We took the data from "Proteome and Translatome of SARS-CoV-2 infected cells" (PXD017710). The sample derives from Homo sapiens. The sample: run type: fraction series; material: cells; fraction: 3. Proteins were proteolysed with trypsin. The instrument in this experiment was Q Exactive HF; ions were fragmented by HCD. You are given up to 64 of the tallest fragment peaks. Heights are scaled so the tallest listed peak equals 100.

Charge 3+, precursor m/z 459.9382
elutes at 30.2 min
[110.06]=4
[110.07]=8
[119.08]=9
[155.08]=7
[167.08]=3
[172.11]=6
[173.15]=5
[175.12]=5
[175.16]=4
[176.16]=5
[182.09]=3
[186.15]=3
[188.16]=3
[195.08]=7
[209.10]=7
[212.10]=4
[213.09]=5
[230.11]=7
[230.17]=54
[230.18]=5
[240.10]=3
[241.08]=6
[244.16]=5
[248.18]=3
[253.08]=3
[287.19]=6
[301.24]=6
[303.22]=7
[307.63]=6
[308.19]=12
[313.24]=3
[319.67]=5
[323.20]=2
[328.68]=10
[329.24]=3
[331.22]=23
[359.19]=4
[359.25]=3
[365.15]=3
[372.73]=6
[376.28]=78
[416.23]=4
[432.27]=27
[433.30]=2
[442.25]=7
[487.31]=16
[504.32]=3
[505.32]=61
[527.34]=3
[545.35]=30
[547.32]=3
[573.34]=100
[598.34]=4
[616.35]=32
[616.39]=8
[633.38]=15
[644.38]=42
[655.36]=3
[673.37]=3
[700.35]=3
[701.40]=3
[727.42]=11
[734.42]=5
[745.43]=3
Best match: (+229.16)-TELATQEK(+229.16) (0.99)
PTMs: a TMT 6/10/11-plex tag on the N-terminus and a TMT 6/10/11-plex tag on K8 | Explained intensity: 75% | Bonds covered: 6 of 7 | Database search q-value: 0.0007 | Source protein: Plectin (PLEC, Q15149) | Species: Homo sapiens | Residues the ladder does not order: E2-L3
Matched peaks:
[110.06]=4 <?>
[110.07]=8 <?>
[119.08]=9 <?>
[155.08]=7 <?>
[167.08]=3 <?>
[172.11]=6 <?>
[173.15]=5 <?>
[175.12]=5 <?>
[175.16]=4 <?>
[176.16]=5 <?>
[182.09]=3 <?>
[186.15]=3 <?>
[188.16]=3 <?>
[195.08]=7 <?>
[209.10]=7 <?>
[212.10]=4 <int(TQ-H2O)>
[213.09]=5 <?>
[230.11]=7 <int(TQ)>
[230.17]=54 <intact tag>
[230.18]=5 <?>
[240.10]=3 <?>
[241.08]=6 <?>
[244.16]=5 <y2-H2O++>
[248.18]=3 <?>
[253.08]=3 <?>
[287.19]=6 <?>
[301.24]=6 <?>
[303.22]=7 <a1>
[307.63]=6 <?>
[308.19]=12 <y3-H2O++>
[313.24]=3 <?>
[319.67]=5 <?>
[323.20]=2 <?>
[328.68]=10 <?>
[329.24]=3 <?>
[331.22]=23 <b1>
[359.19]=4 <?>
[359.25]=3 <y1-NH3>
[365.15]=3 <?>
[372.73]=6 <?>
[376.28]=78 <y1>
[416.23]=4 <?>
[432.27]=27 <a2>
[433.30]=2 <?>
[442.25]=7 <b2-H2O>
[487.31]=16 <y2-H2O>
[504.32]=3 <?>
[505.32]=61 <y2>
[527.34]=3 <?>
[545.35]=30 <a3>
[547.32]=3 <?>
[573.34]=100 <b3>
[598.34]=4 <?>
[616.35]=32 <y3-NH3>
[616.39]=8 <a4>
[633.38]=15 <y3>
[644.38]=42 <b4>
[655.36]=3 <?>
[673.37]=3 <?>
[700.35]=3 <?>
[701.40]=3 <?>
[727.42]=11 <b5-H2O>
[734.42]=5 <y4>
[745.43]=3 <b5>